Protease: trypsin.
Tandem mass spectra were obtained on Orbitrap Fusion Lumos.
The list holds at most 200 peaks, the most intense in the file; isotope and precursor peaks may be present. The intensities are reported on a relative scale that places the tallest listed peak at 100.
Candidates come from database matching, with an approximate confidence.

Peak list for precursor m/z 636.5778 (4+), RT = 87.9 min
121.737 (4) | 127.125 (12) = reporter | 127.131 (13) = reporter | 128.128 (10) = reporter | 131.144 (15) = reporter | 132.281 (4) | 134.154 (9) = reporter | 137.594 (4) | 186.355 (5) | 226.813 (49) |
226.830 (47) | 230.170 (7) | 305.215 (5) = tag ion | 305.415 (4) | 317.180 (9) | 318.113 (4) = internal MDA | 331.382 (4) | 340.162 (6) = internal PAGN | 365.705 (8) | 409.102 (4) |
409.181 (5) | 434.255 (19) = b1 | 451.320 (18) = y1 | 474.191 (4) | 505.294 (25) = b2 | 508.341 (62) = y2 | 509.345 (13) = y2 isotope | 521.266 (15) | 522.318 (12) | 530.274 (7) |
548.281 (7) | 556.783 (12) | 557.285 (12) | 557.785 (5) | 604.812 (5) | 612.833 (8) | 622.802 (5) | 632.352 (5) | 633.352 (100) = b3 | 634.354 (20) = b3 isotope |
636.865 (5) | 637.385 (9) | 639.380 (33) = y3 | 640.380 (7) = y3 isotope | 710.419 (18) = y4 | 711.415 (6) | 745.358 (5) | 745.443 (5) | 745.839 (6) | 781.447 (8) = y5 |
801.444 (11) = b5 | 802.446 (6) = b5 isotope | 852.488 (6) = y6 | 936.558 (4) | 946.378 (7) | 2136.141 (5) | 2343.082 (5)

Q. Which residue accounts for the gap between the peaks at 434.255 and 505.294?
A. A gap of 71.039 fits alanine (A), residue mass 71.037.

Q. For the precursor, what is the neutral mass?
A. 2542.282 Da, from (m/z − 1.00728) × 4.

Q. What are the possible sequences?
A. [TMTpro]-EAQPAGNSAMMDALAAAMGK[TMTpro] [near certain, 99%]

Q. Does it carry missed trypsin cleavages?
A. No.

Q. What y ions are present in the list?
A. y1, y2, y3, y4, y5 and y6.